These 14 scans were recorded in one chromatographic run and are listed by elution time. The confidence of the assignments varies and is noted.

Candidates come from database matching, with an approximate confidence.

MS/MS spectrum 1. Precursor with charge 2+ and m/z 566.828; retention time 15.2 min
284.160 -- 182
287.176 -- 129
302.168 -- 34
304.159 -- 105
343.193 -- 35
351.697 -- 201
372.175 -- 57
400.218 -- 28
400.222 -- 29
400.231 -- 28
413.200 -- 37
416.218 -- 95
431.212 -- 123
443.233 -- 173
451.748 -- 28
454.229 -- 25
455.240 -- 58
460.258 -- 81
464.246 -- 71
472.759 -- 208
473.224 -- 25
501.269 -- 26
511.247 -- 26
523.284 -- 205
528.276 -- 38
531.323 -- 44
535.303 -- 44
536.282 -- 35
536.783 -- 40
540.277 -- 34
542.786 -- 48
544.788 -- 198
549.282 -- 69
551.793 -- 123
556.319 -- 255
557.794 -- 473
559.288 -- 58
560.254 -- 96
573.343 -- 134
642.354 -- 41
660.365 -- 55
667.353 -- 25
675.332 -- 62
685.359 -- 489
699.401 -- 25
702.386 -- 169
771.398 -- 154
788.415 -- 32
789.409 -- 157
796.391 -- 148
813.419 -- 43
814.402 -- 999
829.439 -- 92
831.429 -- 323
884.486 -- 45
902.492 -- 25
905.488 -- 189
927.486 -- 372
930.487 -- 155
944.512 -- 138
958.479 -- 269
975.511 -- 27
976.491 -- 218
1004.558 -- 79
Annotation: 535.303 is y5+ | 905.488 is y9+ | 1004.558 is y10+ +V | 400.218 is b4+ | 699.401 is b7+ +VVT
Hits:
1) KVGDVVTVSTK (0.90)
Elemental formula: C49H89N13O17
Calculated monoisotopic mass: 1131.6499 Da
Bonds covered: 5 of 10
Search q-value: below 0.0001
Order not fixed by the main ion series: G3-D4, V8-K11

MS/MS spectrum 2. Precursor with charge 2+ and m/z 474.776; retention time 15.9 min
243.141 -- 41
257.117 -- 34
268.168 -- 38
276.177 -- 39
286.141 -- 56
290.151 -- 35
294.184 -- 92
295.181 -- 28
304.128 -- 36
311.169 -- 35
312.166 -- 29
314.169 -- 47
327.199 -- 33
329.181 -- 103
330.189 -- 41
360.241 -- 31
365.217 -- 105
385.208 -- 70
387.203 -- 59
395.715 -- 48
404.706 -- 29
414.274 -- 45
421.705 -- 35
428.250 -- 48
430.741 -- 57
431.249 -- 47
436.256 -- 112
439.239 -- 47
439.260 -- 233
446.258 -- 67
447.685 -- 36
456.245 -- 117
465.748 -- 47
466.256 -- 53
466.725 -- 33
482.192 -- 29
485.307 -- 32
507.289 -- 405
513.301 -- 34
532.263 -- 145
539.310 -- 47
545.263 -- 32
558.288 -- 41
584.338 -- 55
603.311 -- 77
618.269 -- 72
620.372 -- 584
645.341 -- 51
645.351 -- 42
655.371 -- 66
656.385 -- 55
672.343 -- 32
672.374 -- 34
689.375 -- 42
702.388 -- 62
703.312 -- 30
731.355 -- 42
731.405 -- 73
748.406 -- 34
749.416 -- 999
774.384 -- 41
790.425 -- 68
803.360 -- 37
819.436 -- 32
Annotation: 294.184 is y2+ +FK | 365.217 is y3+ +A | 436.256 is y4+ +A | 507.289 is y5+ +A | 620.372 is y6+ +I | 749.416 is y7+ +E | 439.260 is y8++ +K | 329.181 is b3+ +AKE | 513.301 is b5+ +IA | 584.338 is b6+ +A | 655.371 is b7+ +A | 731.405 is y7-H2O+ | 430.741 is y8-NH3++ | 311.169 is b3-H2O+ | 485.307 is a5+ | 290.151 is internal-AAF | 314.169 is internal-EIA | 327.199 is internal-IAAA | 385.208 is internal-EIAA
Hits:
1) AKEIAAAFK (0.99)
Elemental formula: C44H73N11O12
Calculated monoisotopic mass: 947.5440 Da
Bonds covered: 7 of 8
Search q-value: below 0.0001
Order not fixed by the main ion series: F8-K9

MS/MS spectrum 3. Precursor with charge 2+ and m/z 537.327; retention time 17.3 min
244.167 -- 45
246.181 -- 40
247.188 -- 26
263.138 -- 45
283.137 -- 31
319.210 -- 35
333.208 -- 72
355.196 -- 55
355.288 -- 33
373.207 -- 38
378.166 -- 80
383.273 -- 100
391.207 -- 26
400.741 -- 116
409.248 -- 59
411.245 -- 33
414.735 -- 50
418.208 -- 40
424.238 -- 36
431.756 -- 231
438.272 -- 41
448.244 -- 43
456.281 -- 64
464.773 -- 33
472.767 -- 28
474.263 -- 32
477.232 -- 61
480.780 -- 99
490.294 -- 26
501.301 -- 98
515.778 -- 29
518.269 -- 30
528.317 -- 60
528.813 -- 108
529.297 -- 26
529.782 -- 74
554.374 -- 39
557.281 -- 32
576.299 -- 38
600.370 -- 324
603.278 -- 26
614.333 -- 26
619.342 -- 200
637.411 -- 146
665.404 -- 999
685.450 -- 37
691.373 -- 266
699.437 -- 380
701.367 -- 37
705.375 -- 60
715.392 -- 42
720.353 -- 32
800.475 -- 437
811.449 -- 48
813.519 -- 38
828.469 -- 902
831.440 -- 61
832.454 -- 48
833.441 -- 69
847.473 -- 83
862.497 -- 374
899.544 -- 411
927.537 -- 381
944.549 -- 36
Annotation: 246.181 is y2+ +VK | 409.248 is y3+ +Y | 691.373 is y6+ +PGQ | 847.473 is y7+ +R | 424.238 is y7++ | 480.780 is y8++ +L | 383.273 is b3+ +LLR | 665.404 is b6+ +PGQ | 333.208 is b6++ | 828.469 is b7+ +Y | 414.735 is b7++ | 927.537 is b8+ +V | 811.449 is b7-NH3+ | 637.411 is a6+ | 800.475 is a7+ | 899.544 is a8+ | 528.317 is parent-H2O++ | 528.813 is parent-NH3++ | 263.138 is internal-YV | 283.137 is internal-PGQ
Hits:
1) LLRPGQYVK (0.99)
Elemental formula: C50H84N14O12
Calculated monoisotopic mass: 1072.6393 Da
Bonds covered: 6 of 8
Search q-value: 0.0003
Order not fixed by the main ion series: P4-Q6

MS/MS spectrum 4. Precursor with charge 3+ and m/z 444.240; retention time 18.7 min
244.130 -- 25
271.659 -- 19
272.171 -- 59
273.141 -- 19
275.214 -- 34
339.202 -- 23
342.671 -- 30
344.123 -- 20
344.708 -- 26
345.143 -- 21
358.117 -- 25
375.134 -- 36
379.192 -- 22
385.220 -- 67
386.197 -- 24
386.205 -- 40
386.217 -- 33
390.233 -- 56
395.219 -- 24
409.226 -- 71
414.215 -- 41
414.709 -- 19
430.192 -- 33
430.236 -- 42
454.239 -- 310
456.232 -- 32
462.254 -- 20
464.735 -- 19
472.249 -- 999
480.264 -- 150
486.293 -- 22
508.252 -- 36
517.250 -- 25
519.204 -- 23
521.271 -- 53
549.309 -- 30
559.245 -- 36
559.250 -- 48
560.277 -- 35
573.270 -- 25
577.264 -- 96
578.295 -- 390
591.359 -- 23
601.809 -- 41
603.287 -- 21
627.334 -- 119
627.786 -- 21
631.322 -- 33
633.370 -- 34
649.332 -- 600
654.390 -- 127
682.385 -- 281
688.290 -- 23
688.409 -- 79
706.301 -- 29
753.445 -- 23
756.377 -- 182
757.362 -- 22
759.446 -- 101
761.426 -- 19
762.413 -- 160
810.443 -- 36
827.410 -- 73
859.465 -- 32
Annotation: 390.233 is y3+ +DKK | 521.271 is y4+ +M | 578.295 is y5+ +G | 649.332 is y6+ +A | 762.413 is y7+ +L | 859.465 is y8+ +P | 430.236 is y8++ | 385.220 is b3+ +RDL | 472.249 is b4+ +S | 682.385 is b6+ +PL | 810.443 is b8+ +AG | 560.277 is y5-H2O+ | 631.322 is y6-H2O+ | 454.239 is b4-H2O+ | 654.390 is a6+ | 244.130 is internal-DK | 339.202 is internal-PLAG | 375.134 is internal-AGMD
Hits:
1) RDLSPLAGMDKK (0.99)
Elemental formula: C56H99N17O18S
Calculated monoisotopic mass: 1329.7075 Da
Bonds covered: 7 of 11
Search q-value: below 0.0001
Order not fixed by the main ion series: R1-L3, D10-K12

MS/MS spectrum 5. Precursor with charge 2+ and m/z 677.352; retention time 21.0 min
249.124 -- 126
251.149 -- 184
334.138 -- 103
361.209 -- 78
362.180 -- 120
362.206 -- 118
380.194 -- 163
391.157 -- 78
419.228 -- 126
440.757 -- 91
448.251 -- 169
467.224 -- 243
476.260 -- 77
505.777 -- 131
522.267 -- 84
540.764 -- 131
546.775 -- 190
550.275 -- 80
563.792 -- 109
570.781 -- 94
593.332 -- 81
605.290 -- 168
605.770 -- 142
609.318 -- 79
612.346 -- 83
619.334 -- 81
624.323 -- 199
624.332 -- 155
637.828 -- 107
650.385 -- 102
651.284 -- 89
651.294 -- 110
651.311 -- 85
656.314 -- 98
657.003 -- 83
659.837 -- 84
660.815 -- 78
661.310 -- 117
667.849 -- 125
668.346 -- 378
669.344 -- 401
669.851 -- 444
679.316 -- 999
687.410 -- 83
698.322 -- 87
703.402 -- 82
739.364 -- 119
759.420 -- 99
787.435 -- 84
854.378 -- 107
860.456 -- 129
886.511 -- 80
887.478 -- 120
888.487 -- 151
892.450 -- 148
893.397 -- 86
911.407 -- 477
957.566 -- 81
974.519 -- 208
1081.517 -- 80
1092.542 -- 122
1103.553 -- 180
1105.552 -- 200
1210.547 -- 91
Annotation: 703.402 is y6+ | 887.478 is y8+ +PS | 974.519 is y9+ +S | 1103.553 is y10+ +E | 251.149 is b2+ +HL | 380.194 is b3+ +E | 467.224 is b4+ +S | 651.311 is b6+ +PS | 892.450 is b8+ +LQ | 362.180 is b3-H2O+ | 668.346 is parent-H2O++
Hits:
1) HLESPSLQSDLK (0.90)
Elemental formula: C58H96N16O21
Calculated monoisotopic mass: 1352.6936 Da
Bonds covered: 5 of 11
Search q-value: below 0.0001
Order not fixed by the main ion series: H1-L2, P5-S6, L7-Q8, S9-K12

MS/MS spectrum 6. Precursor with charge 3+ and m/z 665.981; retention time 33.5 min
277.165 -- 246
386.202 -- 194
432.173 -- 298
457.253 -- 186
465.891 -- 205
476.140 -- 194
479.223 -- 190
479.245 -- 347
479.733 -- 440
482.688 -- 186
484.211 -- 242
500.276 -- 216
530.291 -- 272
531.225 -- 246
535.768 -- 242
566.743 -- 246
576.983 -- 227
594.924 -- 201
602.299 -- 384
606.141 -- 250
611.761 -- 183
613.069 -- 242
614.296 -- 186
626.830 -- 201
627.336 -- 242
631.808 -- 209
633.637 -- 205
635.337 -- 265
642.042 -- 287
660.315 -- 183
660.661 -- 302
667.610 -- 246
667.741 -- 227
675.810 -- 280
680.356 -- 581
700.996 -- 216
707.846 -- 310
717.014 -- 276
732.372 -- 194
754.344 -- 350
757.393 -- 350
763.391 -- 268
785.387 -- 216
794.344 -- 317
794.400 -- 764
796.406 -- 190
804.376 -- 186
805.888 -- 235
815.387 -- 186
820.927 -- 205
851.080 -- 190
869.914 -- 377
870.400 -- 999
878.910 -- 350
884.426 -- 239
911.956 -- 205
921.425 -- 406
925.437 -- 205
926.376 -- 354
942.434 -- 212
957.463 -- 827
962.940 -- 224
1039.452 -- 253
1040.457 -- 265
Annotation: 680.356 is y5+ | 794.400 is y6+ +N | 957.463 is y7+ +Y | 535.768 is y8++ +I | 804.376 is y13++ | 869.914 is y14++ +M | 962.940 is y15++ +W | 926.376 is b8+ | 1039.452 is b9+ +I | 500.276 is y4-NH3+ | 1040.457 is b9+ isotope
Hits:
1) AWMVHDGEIYNYQELK (0.90)
Elemental formula: C91H130N22O27S
Calculated monoisotopic mass: 1994.9196 Da
Bonds covered: 7 of 15
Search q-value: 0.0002
Order not fixed by the main ion series: V4-E8, Y12-K16

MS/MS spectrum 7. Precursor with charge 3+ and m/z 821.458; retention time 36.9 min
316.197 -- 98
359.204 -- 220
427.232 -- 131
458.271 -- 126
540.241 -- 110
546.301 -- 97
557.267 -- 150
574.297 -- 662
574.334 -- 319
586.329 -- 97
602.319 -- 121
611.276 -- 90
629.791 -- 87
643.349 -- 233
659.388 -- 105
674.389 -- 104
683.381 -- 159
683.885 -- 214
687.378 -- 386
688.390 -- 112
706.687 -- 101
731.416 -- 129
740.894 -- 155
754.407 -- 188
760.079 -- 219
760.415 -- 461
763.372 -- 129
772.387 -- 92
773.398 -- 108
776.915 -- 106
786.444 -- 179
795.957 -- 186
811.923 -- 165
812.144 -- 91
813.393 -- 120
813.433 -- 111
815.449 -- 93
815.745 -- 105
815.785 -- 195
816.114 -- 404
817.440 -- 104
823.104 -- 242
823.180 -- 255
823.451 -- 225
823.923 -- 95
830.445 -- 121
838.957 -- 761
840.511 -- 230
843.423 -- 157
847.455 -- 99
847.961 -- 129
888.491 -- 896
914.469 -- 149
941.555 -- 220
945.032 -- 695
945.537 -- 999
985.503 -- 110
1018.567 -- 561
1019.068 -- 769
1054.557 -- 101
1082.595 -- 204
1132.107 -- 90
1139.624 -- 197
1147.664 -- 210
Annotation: 1147.664 is y11+ | 574.334 is y11++ | 674.389 is y13++ +SI | 731.416 is y14++ +N | 838.957 is y16++ +SQ | 888.491 is y17++ +V | 945.032 is y18++ +I | 1018.567 is y19++ +F | 427.232 is b4+ | 574.297 is b5+ +F | 687.378 is b6+ +I | 786.444 is b7+ +V | 830.445 is y16-NH3++ | 557.267 is b5-NH3+ | 546.301 is a5+ | 815.449 is parent-H2O+++ | 815.785 is parent-NH3+++ | 816.114 is parent-NH3+++ isotope | 945.537 is y18++ isotope | 1019.068 is y19++ isotope
Hits:
1) QINAFIVSQNSIPGIQLAHAGRK (0.90)
Elemental formula: C109H180N34O31
Calculated monoisotopic mass: 2461.3554 Da
Bonds covered: 7 of 22
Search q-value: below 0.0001
Order not fixed by the main ion series: Q1-A4, S8-Q9, S11-I12, P13-K23

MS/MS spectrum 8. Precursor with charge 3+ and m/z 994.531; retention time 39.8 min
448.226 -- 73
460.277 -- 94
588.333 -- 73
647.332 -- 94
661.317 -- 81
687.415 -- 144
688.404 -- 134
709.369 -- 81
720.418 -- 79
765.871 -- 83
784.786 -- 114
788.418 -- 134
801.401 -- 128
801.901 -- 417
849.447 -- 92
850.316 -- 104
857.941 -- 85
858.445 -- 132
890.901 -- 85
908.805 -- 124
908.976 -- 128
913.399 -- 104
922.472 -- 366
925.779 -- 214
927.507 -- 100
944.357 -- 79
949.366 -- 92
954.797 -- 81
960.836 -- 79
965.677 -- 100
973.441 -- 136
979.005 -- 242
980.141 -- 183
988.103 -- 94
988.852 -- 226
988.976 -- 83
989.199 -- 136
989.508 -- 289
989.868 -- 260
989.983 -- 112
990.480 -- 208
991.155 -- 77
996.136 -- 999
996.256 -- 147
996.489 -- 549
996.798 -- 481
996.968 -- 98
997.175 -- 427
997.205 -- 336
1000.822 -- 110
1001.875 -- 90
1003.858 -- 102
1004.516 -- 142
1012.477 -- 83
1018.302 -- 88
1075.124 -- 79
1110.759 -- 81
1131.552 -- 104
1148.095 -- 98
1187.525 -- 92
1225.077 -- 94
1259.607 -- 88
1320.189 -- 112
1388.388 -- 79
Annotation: 588.333 is y5+ | 687.415 is y6+ +V | 849.447 is b7+ | 801.401 is b14++ | 857.941 is b15++ +I | 979.005 is b17++ +QN | 1148.095 is b20++ +PLQ | 988.852 is parent-NH3+++ | 858.445 is b15++ isotope
Hits:
1) LKNQIDHLGFYSNAIQNPLQVELAQK (0.30)
2) LKNQLDHLGFYSNAIQNPLQVELAQK (0.30)
3) none of these (0.40)

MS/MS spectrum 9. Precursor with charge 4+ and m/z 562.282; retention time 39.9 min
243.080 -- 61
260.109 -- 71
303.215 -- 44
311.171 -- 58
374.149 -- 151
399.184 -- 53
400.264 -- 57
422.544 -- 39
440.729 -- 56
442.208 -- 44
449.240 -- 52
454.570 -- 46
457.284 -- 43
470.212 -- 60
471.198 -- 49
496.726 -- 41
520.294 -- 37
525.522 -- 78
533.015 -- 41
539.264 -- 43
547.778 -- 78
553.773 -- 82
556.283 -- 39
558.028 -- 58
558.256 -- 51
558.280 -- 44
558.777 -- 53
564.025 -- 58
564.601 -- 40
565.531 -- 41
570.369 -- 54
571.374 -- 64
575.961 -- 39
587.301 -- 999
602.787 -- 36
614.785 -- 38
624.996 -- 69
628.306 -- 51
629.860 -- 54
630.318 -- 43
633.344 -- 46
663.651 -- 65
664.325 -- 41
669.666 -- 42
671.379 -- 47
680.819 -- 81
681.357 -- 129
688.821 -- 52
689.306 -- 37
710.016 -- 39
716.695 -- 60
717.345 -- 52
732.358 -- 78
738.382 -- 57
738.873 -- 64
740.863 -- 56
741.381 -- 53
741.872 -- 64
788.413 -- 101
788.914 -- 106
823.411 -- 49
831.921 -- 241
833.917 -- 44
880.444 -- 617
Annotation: 303.215 is y2+ +KR | 400.264 is y3+ +P | 630.318 is y5+ +DD | 717.345 is y6+ +S | 681.357 is y11++ | 454.570 is y11+++ | 738.873 is y12++ +D | 788.413 is y13++ +V | 831.921 is y14++ +S | 880.444 is y15++ +P | 587.301 is y15+++ | 624.996 is y16+++ +I | 260.109 is b2+ +MQ | 374.149 is b3+ +N | 823.411 is y14-NH3++ | 243.080 is b2-NH3+ | 470.212 is b4-NH3+ | 558.028 is parent-NH3++++ | 399.184 is internal-PSVD | 558.280 is parent-NH3++++ isotope | 788.914 is y13++ isotope
Hits:
1) MQNIPSVDLRDFLSDDPKR (0.99)
Elemental formula: C96H156N28O32S
Calculated monoisotopic mass: 2245.1161 Da
Bonds covered: 11 of 18
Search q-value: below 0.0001
Order not fixed by the main ion series: M1-Q2, L9-L13, K18-R19

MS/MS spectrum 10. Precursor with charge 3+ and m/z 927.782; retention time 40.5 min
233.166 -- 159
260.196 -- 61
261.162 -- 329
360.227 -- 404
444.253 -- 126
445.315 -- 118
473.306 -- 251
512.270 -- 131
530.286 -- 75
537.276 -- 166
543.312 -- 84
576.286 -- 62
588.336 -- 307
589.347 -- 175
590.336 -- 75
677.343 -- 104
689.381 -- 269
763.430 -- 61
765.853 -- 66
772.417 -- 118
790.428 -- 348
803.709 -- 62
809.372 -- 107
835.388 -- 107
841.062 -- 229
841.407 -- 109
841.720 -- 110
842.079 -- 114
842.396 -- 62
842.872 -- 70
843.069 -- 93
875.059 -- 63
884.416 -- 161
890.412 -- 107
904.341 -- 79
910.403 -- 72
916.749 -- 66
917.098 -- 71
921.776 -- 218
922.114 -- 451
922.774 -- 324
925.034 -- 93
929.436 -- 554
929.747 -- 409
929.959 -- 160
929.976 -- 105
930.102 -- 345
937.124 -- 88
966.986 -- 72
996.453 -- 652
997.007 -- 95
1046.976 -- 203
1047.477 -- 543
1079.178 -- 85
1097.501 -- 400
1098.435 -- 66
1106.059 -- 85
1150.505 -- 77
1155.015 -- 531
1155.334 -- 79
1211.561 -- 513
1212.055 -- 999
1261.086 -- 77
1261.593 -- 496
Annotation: 260.196 is y2+ +LK | 537.276 is y9++ | 996.453 is y17++ | 1046.976 is y18++ +T | 1097.501 is y19++ +T | 1155.015 is y20++ +D | 1211.561 is y21++ +I | 1261.086 is y22++ +V | 841.062 is y22+++ | 261.162 is b2+ +LF | 360.227 is b3+ +V | 473.306 is b4+ +I | 588.336 is b5+ +D | 689.381 is b6+ +T | 790.428 is b7+ +T | 772.417 is b7-H2O+ | 233.166 is a2+ | 445.315 is a4+ | 921.776 is parent-H2O+++ | 922.114 is parent-NH3+++ | 1212.055 is y21++ isotope
Hits:
1) LFVIDTTPFSDDEDLPSEEQKDLK (0.90)
Elemental formula: C123H189N27O46
Calculated monoisotopic mass: 2780.3280 Da
Bonds covered: 8 of 23
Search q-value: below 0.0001
Order not fixed by the main ion series: L1-F2, P8-L15, P16-D22, L23-K24

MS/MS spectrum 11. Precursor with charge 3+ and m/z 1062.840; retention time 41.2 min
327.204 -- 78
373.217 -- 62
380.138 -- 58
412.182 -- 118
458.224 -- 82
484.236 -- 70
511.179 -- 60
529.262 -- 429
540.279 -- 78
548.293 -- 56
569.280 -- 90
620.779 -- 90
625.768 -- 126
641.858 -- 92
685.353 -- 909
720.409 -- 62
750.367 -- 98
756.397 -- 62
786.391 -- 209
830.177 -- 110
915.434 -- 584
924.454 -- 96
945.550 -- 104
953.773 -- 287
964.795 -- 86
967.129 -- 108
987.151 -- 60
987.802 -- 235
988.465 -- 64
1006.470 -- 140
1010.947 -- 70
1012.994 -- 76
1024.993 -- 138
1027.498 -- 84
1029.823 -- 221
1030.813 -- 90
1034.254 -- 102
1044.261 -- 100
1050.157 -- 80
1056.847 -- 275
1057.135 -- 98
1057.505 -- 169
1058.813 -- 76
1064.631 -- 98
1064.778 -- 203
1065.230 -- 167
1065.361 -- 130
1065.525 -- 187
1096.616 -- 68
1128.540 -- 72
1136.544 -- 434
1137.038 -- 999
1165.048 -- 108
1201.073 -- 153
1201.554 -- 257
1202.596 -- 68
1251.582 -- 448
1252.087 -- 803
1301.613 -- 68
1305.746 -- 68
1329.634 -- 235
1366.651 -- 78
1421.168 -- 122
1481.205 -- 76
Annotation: 373.217 is y3+ +PTR | 720.409 is y6+ +PLH | 548.293 is y9++ +PFM | 1136.544 is y20++ | 1201.073 is y21++ +E | 1251.582 is y22++ +T | 1329.634 is y24++ +GV | 1029.823 is y29+++ | 458.224 is b5+ | 529.262 is b6+ +A | 685.353 is b8+ +GV | 786.391 is b9+ +T | 915.434 is b10+ +E | 1421.168 is y26-NH3++ | 1056.847 is parent-H2O+++ | 1137.038 is y20++ isotope | 1252.087 is y22++ isotope
Hits:
1) VAGTEAGVTEPQPNFSAC(cam)FGAPFMPLHPTR (0.90)
Elemental formula: C142H212N38O42S2
Calculated monoisotopic mass: 3185.5063 Da
Bonds covered: 9 of 29
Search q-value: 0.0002
Order not fixed by the main ion series: A2-E5, G7-V8, P11-A21, P22-M24, P25-H27, P28-R30

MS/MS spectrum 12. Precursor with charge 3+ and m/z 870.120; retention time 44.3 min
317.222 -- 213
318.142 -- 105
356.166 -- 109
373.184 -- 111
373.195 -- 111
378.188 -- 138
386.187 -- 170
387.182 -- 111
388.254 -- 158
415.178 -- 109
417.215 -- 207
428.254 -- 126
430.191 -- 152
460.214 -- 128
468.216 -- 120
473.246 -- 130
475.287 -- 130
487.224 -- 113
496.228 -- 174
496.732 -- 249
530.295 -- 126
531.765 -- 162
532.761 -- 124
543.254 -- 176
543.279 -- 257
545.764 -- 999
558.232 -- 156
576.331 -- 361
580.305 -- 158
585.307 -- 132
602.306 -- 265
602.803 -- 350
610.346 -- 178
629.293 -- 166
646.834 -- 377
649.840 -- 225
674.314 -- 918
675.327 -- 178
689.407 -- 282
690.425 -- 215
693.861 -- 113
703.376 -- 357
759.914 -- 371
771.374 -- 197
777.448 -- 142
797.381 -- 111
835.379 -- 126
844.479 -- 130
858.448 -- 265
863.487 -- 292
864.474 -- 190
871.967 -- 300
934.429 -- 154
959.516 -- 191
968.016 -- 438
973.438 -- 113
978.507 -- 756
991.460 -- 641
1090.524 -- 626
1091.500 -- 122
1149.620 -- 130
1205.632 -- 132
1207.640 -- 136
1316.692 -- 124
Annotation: 317.222 is y3+ +VAK | 388.254 is y4+ +A | 475.287 is y5+ +S | 576.331 is y6+ +T | 689.407 is y7+ +I | 863.487 is y9+ +SS | 978.507 is y10+ +D | 1205.632 is y13+ +GGL | 646.834 is y14++ +S | 703.376 is y15++ +L | 759.914 is y16++ +L | 968.016 is y20++ | 373.195 is b3+ +QLM | 460.214 is b4+ +S | 674.314 is b6+ +DV | 771.374 is b7+ +P | 934.429 is b8+ +Y | 991.460 is b9+ +G | 1090.524 is b10+ +V | 1316.692 is b12+ +LL | 959.516 is y20-NH3++ | 356.166 is b3-NH3+ | 558.232 is b5-NH3+ | 973.438 is b9-H2O+ | 318.142 is internal-PYG | 417.215 is internal-VPYG | 530.295 is internal-PYGVL
Hits:
1) QLMSDVPYGVLLSGGLDSSITSAVAK (0.99)
Elemental formula: C114H190N28O39S
Calculated monoisotopic mass: 2607.3466 Da
Bonds covered: 17 of 25
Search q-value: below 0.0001
Order not fixed by the main ion series: Q1-M3, D5-V6, G14-L16, V24-K26

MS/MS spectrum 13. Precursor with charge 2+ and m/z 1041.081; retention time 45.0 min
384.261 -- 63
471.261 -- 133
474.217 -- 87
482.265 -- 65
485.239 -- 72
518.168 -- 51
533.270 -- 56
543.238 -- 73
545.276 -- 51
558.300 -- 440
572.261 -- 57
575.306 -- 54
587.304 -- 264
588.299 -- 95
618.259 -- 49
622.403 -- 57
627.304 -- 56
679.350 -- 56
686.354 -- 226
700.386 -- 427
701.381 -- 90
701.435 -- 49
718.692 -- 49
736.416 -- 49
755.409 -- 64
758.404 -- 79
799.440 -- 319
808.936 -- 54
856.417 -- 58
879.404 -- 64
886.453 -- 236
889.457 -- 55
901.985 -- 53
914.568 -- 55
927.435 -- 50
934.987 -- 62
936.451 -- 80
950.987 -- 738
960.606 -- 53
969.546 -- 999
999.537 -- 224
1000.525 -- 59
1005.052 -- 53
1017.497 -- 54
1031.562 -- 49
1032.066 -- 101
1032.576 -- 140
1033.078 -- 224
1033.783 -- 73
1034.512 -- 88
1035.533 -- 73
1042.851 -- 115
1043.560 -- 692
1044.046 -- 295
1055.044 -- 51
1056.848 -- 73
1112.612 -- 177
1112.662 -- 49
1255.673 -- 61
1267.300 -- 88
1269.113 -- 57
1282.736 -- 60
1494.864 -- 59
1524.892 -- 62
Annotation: 471.261 is y4+ | 558.300 is y5+ +S | 686.354 is y6+ +Q | 799.440 is y7+ +L | 969.546 is y9+ +GL | 1494.864 is y14+ | 474.217 is b4+ | 587.304 is b5+ +L | 700.386 is b6+ +I | 886.453 is b8+ +GE | 999.537 is b9+ +I | 1112.612 is b10+ +I | 1282.736 is b12+ +GL | 1032.066 is parent-H2O++ | 1032.576 is parent-NH3++ | 1033.078 is parent-NH3++ isotope
Hits:
1) SKEELIGEIIGLLQSPAQR (0.99)
Elemental formula: C91H157N25O30
Calculated monoisotopic mass: 2080.1528 Da
Bonds covered: 10 of 18
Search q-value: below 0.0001
Order not fixed by the main ion series: S1-E4, G7-E8, G11-L12, P16-R19

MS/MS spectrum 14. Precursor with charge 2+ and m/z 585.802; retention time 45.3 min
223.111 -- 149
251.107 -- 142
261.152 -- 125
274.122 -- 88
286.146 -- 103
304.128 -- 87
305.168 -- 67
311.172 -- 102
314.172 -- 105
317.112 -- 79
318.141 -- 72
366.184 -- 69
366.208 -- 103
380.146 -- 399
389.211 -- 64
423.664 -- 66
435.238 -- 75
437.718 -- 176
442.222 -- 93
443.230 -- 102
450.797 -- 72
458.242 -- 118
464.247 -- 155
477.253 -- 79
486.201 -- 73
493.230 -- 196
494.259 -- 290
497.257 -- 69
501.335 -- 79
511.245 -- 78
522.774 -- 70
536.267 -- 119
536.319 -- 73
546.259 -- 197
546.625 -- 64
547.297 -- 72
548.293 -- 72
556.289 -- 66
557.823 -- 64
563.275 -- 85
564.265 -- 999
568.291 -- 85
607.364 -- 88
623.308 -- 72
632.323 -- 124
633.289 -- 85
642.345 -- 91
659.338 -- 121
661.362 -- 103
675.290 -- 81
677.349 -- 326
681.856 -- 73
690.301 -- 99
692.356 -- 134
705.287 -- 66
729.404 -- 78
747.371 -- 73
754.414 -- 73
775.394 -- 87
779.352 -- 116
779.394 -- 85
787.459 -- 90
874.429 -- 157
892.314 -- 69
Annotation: 366.208 is y3+ +SFL | 494.259 is y4+ +Q | 251.107 is b2+ +SY | 380.146 is b3+ +E | 493.230 is b4+ +L | 564.265 is b5+ +A | 677.349 is b6+ +I | 661.362 is y6-NH3+ | 546.259 is b5-H2O+ | 659.338 is b6-H2O+ | 874.429 is b8-H2O+ | 223.111 is a2+ | 314.172 is internal-ELA
Hits:
1) SYELAIQSFL (0.99)
Elemental formula: C55H83N11O17
Calculated monoisotopic mass: 1169.5968 Da
Bonds covered: 6 of 9
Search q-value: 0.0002
Order not fixed by the main ion series: S1-Y2, S8-L10

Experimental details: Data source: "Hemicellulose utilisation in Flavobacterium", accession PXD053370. Taxonomy: Flavobacterium sp. F52. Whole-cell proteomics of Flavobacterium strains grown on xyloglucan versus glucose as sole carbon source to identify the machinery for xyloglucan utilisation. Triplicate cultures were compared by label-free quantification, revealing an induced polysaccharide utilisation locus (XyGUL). Digestion enzyme: trypsin. Note that the instrument was Orbitrap Fusion.